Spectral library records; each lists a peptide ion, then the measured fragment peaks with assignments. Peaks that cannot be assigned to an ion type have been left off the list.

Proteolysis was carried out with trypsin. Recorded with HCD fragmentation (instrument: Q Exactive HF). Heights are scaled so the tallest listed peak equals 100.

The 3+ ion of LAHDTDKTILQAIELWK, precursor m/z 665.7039
mass=759.437 intensity=100 label=y6
mass=159.092 intensity=88 label=immonium W
mass=887.502 intensity=88 label=y7
mass=1000.583 intensity=80 label=y8
mass=129.102 intensity=76 label=y1-H2O
mass=147.113 intensity=76 label=y1
mass=333.192 intensity=67 label=y2
mass=604.328 intensity=67 label=y15^3+
mass=130.087 intensity=59 label=y1-NH3
mass=870.482 intensity=55 label=y7-NH3
mass=322.187 intensity=46 label=b3
mass=442.229 intensity=44 label=internal-QAIE
mass=575.319 intensity=43 label=y4
mass=688.394 intensity=40 label=y5
mass=446.276 intensity=38 label=y3
mass=441.720 intensity=35 label=b8^2+
mass=653.293 intensity=35 label=b6
mass=781.385 intensity=34 label=b7
mass=432.715 intensity=33 label=b8-H2O^2+
mass=157.134 intensity=32 label=a2
mass=628.009 intensity=30 label=y16^3+
mass=314.171 intensity=29 label=internal-AIE
mass=185.129 intensity=28 label=b2
mass=437.217 intensity=28 label=b4
mass=882.436 intensity=24 label=b8
mass=837.961 intensity=24 label=y14^2+ isotope
mass=489.263 intensity=20 label=b9-H2O^2+
mass=837.455 intensity=20 label=y14^2+
mass=557.308 intensity=19 label=y4-H2O
mass=313.186 intensity=19 label=internal-LQA
mass=498.264 intensity=19 label=b9^2+
ID confidence: 99%